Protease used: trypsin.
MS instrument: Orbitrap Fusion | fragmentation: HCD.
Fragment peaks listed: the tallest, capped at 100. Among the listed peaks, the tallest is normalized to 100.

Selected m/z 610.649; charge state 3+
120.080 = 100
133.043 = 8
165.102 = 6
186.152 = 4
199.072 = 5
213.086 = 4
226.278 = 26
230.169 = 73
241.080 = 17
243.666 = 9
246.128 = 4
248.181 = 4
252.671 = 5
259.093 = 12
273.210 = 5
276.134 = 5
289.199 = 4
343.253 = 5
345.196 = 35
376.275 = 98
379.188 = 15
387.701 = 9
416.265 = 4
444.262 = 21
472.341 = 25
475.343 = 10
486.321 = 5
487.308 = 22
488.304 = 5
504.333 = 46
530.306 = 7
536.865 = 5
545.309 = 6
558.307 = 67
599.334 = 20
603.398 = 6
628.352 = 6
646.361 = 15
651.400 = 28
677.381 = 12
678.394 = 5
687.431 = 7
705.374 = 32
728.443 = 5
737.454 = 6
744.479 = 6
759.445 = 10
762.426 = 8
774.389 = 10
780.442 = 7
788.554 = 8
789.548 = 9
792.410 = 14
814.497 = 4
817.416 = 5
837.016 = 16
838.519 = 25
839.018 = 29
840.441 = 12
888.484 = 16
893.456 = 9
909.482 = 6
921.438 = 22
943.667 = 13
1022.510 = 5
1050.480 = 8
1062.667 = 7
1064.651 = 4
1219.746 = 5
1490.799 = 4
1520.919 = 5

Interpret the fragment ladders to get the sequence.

The precursor at m/z 610.649, charge 3+, has a neutral mass of 1828.925 Da.

y ladder, starting at 19.018 for water plus a proton, read from the C-terminus:
y1 376.275: +357.257 = K(+229.16)
y2 504.333: +128.058 = Q
y3 651.400: +147.067 = F
y4 780.442: +129.042 = E
y5 909.482: +129.040 = E
From: last y ion; to: whole peptide (MH+); difference: 920.45 = an unassigned stretch

b ladder from the N-terminus, baseline proton = 1.007:
b1 345.196: +344.189 = D with the terminal +229.16
b2 444.262: +99.066 = V
b3 558.307: +114.045 = N
b4 705.374: +147.067 = F
b5 792.410: +87.036 = S
b6 921.438: +129.028 = E
b7 1050.480: +129.042 = E

The peptide [+229.1629]-DVNFSEEEFQK[+229.1629] is the match, with a theoretical mass of 1828.925 Da.

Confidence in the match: 99%
Fragment annotation: 376.275 is y1; 504.333 is y2; 252.671 is y2 2+; 651.400 is y3; 780.442 is y4; 909.482 is y5; 345.196 is b1; 444.262 is b2; 558.307 is b3; 705.374 is b4; 792.410 is b5; 921.438 is b6; 1050.480 is b7; 486.321 is y2-H2O; 487.308 is y2-NH3; 762.426 is y4-H2O; 774.389 is b5-H2O; 416.265 is a2; 530.306 is a3; 677.381 is a4; 893.456 is a6; 241.080 is internal EE-H2O; 259.093 is internal EE; 276.134 is internal FQ; 120.080 is Imm-F; 230.169 is intact tag